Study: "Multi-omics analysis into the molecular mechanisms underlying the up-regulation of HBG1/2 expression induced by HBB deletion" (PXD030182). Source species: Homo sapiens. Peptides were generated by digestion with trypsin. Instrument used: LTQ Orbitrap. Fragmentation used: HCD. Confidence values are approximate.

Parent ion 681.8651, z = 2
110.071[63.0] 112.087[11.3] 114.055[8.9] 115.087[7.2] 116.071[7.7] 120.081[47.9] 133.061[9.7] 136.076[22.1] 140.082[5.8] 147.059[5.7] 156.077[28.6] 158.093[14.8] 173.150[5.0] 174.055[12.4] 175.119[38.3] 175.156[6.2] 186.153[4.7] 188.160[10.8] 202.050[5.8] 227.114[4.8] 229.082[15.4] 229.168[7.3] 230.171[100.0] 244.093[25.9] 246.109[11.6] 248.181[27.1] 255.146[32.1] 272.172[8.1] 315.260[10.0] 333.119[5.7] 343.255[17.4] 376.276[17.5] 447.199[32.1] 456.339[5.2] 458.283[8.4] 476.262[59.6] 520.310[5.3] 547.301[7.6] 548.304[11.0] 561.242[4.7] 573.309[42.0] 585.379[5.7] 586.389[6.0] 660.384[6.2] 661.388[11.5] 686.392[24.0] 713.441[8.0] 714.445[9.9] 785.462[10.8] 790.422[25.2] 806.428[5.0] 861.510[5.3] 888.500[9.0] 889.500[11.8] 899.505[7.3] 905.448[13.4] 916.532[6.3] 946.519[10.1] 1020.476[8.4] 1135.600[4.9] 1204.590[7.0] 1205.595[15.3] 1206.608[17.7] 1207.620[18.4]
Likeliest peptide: [+229.1629]-LDDLVNW[+31.9898]AR
Assignment confidence: fairly high, 90%
Also possible: n/a
Molecular formula: C57[13C]4H96N15[15N]O19 | Monoisotopic mass: 1361.7142 Da | Precursor error: +1.0 ppm | Taxon: Homo sapiens | Precursor neutral mass: 1361.716 Da
Annotated peaks: {"112.087": "imm(R-NH3)", "158.093": "y(1)-NH3", "175.119": "y(1)", "230.171": "cleaved tag", "315.260": "a(1)", "343.255": "b(1)", "447.199": "y(3)-NH3", "458.283": "b(2)", "561.242": "y(4)-NH3", "573.309": "b(3)", "686.392": "b(4)", "785.462": "b(5)", "790.422": "y(6)", "899.505": "b(6)", "905.448": "y(7)", "1020.476": "y(8)"}